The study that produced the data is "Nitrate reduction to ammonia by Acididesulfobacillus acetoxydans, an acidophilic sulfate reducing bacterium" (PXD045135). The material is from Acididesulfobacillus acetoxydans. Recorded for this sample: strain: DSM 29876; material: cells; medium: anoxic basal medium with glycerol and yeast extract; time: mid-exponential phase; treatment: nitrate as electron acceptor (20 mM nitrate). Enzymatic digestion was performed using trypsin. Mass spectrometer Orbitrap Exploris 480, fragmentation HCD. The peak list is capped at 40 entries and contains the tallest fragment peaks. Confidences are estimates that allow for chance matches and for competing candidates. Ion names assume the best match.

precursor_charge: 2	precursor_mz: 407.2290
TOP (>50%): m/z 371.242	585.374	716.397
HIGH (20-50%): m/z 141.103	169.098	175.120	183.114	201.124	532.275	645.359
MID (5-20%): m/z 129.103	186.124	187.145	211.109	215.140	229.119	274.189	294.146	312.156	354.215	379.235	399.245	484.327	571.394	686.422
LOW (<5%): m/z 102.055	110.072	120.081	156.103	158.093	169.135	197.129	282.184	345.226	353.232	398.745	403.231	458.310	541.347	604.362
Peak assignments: 175.120 y1; 274.189 y2; 403.231 y3; 532.275 y4; 645.359 y5; 716.397 y6; 169.098 b2; 282.184 b3; 158.093 y1-NH3; 141.103 a2; 102.055 immonium E
Sequence: PAIEEVR
Est. probability: 99%
Chemical formula: C35H60N10O12
Error: +5.2 ppm
Matched intensity: 33%
Bonds covered: 6 of 6
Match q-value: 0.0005
Species: Acididesulfobacillus acetoxydans
Measured neutral mass: 812.443 Da
Specificity: one end was not made by the enzyme
Order not shown by the fragments: none